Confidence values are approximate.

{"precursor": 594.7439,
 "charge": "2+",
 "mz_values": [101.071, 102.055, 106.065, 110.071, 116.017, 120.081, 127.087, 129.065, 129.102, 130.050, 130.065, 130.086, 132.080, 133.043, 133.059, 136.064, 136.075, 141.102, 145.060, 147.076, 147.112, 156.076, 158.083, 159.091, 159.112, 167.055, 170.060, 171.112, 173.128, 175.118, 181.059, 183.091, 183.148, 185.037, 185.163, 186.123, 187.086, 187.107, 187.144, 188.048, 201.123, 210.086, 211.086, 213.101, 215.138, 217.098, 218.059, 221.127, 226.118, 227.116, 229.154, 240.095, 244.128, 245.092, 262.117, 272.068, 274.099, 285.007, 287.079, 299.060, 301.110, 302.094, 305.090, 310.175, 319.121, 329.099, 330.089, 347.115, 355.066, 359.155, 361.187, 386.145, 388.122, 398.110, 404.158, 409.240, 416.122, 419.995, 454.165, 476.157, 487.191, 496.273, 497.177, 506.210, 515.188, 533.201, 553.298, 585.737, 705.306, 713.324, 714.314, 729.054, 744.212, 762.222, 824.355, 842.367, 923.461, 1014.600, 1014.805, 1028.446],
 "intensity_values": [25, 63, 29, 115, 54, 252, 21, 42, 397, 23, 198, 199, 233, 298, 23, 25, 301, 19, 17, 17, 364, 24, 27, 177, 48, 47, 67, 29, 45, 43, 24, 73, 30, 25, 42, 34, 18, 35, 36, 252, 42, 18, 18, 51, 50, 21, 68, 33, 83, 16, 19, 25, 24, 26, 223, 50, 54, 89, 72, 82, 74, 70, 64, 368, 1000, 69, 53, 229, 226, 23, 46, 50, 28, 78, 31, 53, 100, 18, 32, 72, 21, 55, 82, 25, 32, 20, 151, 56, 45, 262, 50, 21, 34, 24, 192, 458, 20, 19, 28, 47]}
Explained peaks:
mz,ion
147.112,y1 +K
310.175,y2 +Y
409.240,y3 +V
496.273,y4 +S
553.298,y5 +G
713.324,y6 +C(cam)
842.367,y7 +E
1028.446,y8 +W
347.115,b2 +C(cam)W
476.157,b3 +E
129.102,y1-H2O
130.086,y1-NH3
824.355,y7-H2O
506.210,y8-NH3^2
762.222,b6-H2O
133.043,a1
319.121,a2
585.737,precursor-H2O^2
145.060,internal GS
159.112,internal SV-CO
187.107,internal SV
218.059,internal C(cam)G
226.118,internal GSV-H2O
244.128,internal GSV
287.079,internal C(cam)GS-H2O
305.090,internal C(cam)GS
404.158,internal C(cam)GSV
102.055,E immonium
136.075,Y immonium
159.091,W immonium
Possible peptides:
- C(cam)WEC(cam)GSVYK (confidence 99%)
Modified residues: carbamidomethylation on C1 and carbamidomethylation on C4
Theoretical neutral mass: 1187.4740 Da
Precursor error: -0.6 ppm
Backbone bonds with an ion: 8 of 8
Neutral mass: 1187.473 Da

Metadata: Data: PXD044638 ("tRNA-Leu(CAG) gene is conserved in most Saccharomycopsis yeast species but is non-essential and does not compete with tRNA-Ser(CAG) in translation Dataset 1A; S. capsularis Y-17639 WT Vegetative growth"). Origin (species): Saccharomycopsis capsularis. Conditions of this sample: strain: NRRL Y-17639; genotype: wild type; material: cells; medium: YPD agar; time: vegetative growth, 3 days. enzyme=trypsin. Mass spectrometer: Q Exactive. Charge deconvolution was applied to those fragments whose charge was readable.